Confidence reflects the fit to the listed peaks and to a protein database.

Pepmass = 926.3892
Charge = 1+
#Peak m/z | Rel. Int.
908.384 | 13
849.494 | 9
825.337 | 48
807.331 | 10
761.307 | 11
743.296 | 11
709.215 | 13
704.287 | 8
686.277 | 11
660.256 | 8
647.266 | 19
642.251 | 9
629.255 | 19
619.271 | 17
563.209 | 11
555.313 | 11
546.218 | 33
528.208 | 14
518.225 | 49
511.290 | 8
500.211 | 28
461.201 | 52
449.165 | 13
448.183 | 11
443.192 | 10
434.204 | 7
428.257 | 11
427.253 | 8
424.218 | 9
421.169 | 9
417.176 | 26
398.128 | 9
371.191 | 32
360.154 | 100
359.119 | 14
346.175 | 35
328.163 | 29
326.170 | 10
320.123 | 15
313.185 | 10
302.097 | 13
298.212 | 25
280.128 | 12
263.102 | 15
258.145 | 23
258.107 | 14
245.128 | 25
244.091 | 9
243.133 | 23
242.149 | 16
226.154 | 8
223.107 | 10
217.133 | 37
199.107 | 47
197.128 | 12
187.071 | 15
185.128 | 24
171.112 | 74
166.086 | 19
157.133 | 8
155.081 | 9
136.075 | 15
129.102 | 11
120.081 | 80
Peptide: TPFDGEGGF [0.99]
Mods: none | Formula: C42H55N9O15 | Monoisotopic mass: 925.3818 Da | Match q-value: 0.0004 | From protein: Matrix metalloproteinase-14 (MMP14, P50281) | Location: 190-198 | Order not fixed by the main ion series: none
Ion assignments: 360.154 internal PFD; 120.081 imm. F; 171.112 a2+; 461.201 b4+; 518.225 b5+; 825.337 y8+; 199.107 b2+; 217.133 internal PF-CO; 346.175 b3+; 546.218 internal PFDGE; 500.211 b5-H2O+; 417.176 internal PFDG; 245.128 internal PF; 647.266 b6+; 629.255 b6-H2O+; 166.086 y1+; 619.271 a6+; 187.071 internal GE; 320.123 internal FDG; 263.102 internal FD; 359.119 internal DGEG; 449.165 internal FDGE; 908.384 precursor-H2O+; 302.097 internal DGE; 280.128 y3+; 761.307 b8+; 448.183 y5-H2O+; 686.277 b7-H2O+; 563.209 y6-H2O+; 743.296 b8-H2O+; 443.192 b4-H2O+; 223.107 y2+; 807.331 y8-H2O+; 244.091 internal GEG; 704.287 b7+

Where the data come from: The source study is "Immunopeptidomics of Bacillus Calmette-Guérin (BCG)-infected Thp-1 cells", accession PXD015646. Conditions of this sample: organism: Homo sapiens infected with Mycobacterium bovis BCG; strain: THP-1; material: macrophage-like cells (PMA-differentiated); treatment: infection with BCG-GFP; extract: HLA class I-bound peptides (W6/32 immunoprecipitation); fraction: pooled odd HPLC fractions. No protease was used to prepare these peptides. Measured on Orbitrap Fusion Lumos.